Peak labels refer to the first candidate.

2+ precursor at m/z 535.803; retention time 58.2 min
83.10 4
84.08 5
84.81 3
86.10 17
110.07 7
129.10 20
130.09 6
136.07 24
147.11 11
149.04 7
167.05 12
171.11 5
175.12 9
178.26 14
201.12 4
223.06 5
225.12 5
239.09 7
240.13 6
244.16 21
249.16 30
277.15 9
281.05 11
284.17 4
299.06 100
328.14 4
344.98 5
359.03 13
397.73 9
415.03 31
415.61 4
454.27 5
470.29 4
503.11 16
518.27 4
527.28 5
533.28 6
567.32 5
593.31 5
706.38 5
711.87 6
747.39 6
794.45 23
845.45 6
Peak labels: 147.11 y1 +K; 244.16 y2 +P; 567.32 y5 +HSV; 284.17 y5 2+; 794.45 y7 +LN; 397.73 y7 2+; 454.27 y8 2+ +I; 277.15 b2 +YI; 129.10 y1-H2O; 130.09 y1-NH3; 249.16 a2; 84.08 Imm-K-NH3; 86.10 Imm-L/I; 110.07 Imm-H; 136.07 Imm-Y
Matches:
1. YILNHSVPK (95%)
Chemical formula: C50H79N13O13
Theoretical neutral mass: 1069.5920 Da
Bonds covered: 5 of 8
Neutral mass: 1069.591 Da
Residues whose order the peaks leave open: L3-N4, H5-V7

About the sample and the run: Sample details: organism: Saccharomyces cerevisiae. For digestion, trypsin was used. The data were collected using HCD fragmentation.